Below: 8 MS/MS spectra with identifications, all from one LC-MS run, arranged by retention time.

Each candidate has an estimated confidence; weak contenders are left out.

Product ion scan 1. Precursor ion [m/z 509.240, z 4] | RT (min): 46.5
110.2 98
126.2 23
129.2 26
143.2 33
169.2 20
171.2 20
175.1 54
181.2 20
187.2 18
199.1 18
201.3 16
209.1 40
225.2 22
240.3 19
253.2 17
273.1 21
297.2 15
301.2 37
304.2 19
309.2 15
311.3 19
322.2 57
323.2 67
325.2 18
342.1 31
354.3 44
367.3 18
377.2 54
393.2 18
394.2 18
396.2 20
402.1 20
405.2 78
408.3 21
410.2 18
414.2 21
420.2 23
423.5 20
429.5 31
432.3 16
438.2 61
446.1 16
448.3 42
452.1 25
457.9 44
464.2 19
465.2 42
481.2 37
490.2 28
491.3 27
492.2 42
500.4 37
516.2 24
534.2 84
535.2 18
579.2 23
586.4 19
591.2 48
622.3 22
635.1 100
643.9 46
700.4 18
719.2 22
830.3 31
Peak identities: y1 at 175.1, y2 at 304.2, y3 at 405.2, y4 at 534.2, y5 at 635.1, b2 at 301.2, b3 at 432.3, b4 at 579.2, b9^2 at 586.4, b10^2 at 643.9, b11^2 at 700.4, y4-18 at 516.2, b3-18 at 414.2, a2 at 273.1, immonium H at 110.2, y4+i at 535.2
Peptide: HYMFHTKPEDLTETER (99%)
PTMs: none; Cleavages seen: 10 of 15

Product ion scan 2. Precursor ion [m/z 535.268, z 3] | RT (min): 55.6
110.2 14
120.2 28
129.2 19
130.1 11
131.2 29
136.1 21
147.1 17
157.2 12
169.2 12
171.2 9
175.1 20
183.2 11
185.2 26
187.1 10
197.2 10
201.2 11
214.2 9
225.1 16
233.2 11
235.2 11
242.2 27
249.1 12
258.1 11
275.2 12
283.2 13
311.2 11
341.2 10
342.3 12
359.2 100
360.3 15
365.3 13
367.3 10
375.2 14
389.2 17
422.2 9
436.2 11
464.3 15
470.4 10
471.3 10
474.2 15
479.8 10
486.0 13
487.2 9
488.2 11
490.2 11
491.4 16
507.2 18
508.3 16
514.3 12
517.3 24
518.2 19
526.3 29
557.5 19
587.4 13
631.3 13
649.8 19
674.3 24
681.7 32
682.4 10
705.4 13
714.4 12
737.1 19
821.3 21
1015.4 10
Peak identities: y1 at 175.1, y3 at 359.2, y4 at 474.2, y5 at 587.4, y6 at 674.3, y8^2 at 479.8, y11^2 at 631.3, y12^2 at 681.7, b2 at 242.2, b4 at 490.2, y3-18 at 341.2, b2-17 at 225.1, a2 at 214.2, immonium H at 110.2, immonium F at 120.2, y3+i at 360.3
Peptide: LQTM[Oxidation]VGHFSIDPSR (99%)
PTMs: oxidation on M4; Cleavages seen: 9 of 13

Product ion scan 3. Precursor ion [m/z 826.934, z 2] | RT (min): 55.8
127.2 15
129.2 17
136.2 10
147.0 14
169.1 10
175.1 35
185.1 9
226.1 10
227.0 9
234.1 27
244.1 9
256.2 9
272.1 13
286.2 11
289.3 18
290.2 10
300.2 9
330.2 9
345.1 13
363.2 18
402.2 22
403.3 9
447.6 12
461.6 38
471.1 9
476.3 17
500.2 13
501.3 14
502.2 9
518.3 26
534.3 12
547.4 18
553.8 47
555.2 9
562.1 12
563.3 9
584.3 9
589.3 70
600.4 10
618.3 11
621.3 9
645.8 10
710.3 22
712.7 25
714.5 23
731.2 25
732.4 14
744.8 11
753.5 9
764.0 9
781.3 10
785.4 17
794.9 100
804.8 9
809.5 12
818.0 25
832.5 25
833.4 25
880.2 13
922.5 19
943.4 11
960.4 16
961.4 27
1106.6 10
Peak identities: y1 at 147.0, y2 at 234.1, y3 at 363.2, y4 at 476.3, y5 at 547.4, y6 at 618.3, b7 at 785.4, b8 at 922.5, b10 at 1106.6, b10^2 at 553.8, b11^2 at 589.3, y1-18 at 129.2, y6-18 at 600.4, a3 at 300.2, b8^2 or y9-18^2 at 461.6, b6 or y7-17 at 714.5, p-18^2 at 818.0
Peptide: VEVRDDAHLAALESK (99%)
PTMs: none; Cleavages seen: 8 of 14

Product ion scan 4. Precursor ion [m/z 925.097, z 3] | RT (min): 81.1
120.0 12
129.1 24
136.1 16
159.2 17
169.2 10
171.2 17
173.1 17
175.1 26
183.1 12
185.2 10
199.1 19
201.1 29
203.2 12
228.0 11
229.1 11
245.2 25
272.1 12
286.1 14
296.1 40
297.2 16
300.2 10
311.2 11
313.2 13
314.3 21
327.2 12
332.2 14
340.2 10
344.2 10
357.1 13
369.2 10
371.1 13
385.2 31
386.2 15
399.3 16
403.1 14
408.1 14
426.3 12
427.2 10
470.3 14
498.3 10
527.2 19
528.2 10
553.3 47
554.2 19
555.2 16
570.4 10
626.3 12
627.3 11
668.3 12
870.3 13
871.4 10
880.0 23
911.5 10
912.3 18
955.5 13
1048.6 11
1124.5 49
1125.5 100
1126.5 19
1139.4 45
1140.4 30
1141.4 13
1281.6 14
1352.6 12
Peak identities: y1 at 175.1, y4 at 553.3, y5 at 668.3, y7 at 870.3, y10 at 1139.4, y10^2 at 570.4, y15^2 at 911.5, b2 at 201.1, b3 at 314.3, b2-18 at 183.1, b3-18 at 296.1, b5-18 at 498.3, a2 at 173.1, a3 at 286.1, immonium F at 120.0, immonium Y at 136.1, immonium W at 159.2, y4+i at 554.2, y10+i at 1140.4
Peptide: LSIMAYWSPM[Oxidation]YFKPGDSDDHQLR (90%)
PTMs: oxidation on M10; Cleavages seen: 8 of 22

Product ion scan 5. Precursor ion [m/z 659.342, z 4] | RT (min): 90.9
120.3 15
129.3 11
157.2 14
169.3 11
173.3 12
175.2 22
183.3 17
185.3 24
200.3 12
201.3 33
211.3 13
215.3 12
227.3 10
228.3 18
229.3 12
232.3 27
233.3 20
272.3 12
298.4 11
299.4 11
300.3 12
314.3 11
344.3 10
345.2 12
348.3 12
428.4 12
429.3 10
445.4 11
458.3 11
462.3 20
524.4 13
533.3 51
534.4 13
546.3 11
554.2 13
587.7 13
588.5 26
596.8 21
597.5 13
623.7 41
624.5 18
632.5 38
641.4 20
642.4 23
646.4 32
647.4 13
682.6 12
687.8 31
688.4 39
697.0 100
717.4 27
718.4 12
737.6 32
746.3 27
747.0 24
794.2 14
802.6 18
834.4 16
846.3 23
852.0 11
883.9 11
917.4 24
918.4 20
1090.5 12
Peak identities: y3 at 348.3, y4 at 462.3, y5 at 533.3, y6 at 646.4, y7 at 717.4, y8 at 846.3, y9 at 917.4, b2 at 200.3, b11^2 at 596.8, b12^2 at 632.5, b13^2 at 697.0, b14^2 at 746.3, b13-18^2 at 687.8, b14-18^2 at 737.6, y5+i at 534.4, y6+i at 647.4, y7+i at 718.4
Peptide: QALNNGHTVEQAEVLLAEALANNSK (99%)
PTMs: none; Cleavages seen: 12 of 24

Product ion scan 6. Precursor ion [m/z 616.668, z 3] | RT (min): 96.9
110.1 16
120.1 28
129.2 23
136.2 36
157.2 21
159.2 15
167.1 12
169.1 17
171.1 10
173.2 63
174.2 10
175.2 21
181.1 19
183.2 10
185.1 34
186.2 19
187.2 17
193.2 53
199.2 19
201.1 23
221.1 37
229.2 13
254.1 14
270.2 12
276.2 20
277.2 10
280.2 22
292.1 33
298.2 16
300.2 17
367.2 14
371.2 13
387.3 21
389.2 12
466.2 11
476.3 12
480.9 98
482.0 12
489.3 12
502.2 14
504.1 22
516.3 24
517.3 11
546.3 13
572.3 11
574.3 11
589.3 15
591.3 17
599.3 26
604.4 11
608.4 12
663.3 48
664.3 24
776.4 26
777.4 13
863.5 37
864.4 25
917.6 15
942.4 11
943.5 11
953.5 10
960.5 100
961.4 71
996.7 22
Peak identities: y1 at 175.2, y3 at 387.3, y4 at 516.3, y5 at 663.3, y6 at 776.4, y7 at 863.5, y8 at 960.5, y8^2 at 480.9, b2 at 221.1, b3 at 292.1, b6 at 591.3, y8-17 at 943.5, b5-18 at 502.2, a2 at 193.2, immonium F at 120.1, immonium Y at 136.2, y4+i at 517.3, y5+i at 664.3, y6+i at 777.4, y7+i at 864.4, y8+i at 961.4
Peptide: GYALDAPTVPSLFEIVR (99%)
PTMs: none; Cleavages seen: 10 of 16

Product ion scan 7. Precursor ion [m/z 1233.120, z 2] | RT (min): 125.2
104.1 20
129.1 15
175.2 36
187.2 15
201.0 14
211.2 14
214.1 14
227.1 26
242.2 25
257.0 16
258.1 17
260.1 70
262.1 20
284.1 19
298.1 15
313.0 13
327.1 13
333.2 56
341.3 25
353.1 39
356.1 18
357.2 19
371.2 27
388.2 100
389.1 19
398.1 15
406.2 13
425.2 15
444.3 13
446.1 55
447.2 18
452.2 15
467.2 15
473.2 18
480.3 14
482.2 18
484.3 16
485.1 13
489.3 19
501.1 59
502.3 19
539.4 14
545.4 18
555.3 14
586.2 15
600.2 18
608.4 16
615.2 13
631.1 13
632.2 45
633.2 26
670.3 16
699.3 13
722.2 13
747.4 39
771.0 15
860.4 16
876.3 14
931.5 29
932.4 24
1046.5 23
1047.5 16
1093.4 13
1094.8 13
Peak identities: y1 at 175.2, y2 at 262.1, y3 at 333.2, y4 at 446.1, y5 at 545.4, y6 at 632.2, y7 at 747.4, y8 at 860.4, y9 at 931.5, y10 at 1046.5, b2 at 260.1, b3 at 388.2, b4 at 501.1, b5 at 600.2, b3-17 at 371.2, b4-17 at 484.3, b6-17 at 670.3, a4 at 473.2, b3+i at 389.1, y4+i at 447.2, b4+i at 502.3, y10+i at 1047.5
Peptide: MQQLVSEFQNTLDALDSVIASR (99%)
PTMs: none; Cleavages seen: 14 of 21

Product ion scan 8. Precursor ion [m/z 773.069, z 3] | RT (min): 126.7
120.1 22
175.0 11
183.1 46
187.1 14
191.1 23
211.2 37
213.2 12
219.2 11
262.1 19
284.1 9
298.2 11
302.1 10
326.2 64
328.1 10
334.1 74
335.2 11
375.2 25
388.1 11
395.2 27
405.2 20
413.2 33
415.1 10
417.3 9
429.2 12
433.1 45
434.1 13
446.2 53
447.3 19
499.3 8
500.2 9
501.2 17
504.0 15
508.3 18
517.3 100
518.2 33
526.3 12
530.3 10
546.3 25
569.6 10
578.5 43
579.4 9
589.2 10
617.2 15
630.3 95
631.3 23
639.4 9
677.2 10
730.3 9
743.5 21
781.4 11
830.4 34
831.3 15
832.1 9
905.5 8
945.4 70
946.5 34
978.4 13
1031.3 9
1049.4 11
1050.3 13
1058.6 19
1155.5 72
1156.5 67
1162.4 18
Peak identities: y1 at 175.0, y2 at 262.1, y3 at 375.2, y4 at 446.2, y5 at 517.3, y6 at 630.3, y7 at 743.5, y8 at 830.4, y9 at 945.4, y10 at 1058.6, y11 at 1155.5, y11^2 at 578.5, y20^2 at 1050.3, b3 at 334.1, b4 at 433.1, b5 at 546.3, b9 at 978.4, b10 at 1049.4, b11 at 1162.4, y4-17 at 429.2, y5-18 at 499.3, b7-18 at 730.3, b10-18 at 1031.3, a2 at 191.1, immonium F at 120.1, b4+i at 434.1, y4+i at 447.3, y5+i at 518.2, y6+i at 631.3, y8+i at 831.3, y9+i at 946.5
Peptide: AFDVLSDDDALPLDSLLAAISR (99%)
PTMs: none; Cleavages seen: 17 of 21

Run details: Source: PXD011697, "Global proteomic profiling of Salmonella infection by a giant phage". Species: Salmonella phage SPN3US. Experimental condition: material: cells; medium: M9CA medium with glucose. Peptides were generated by digestion with trypsin. The instrument was Orbitrap Fusion Lumos. Fragment tolerance: 0.5 m/z.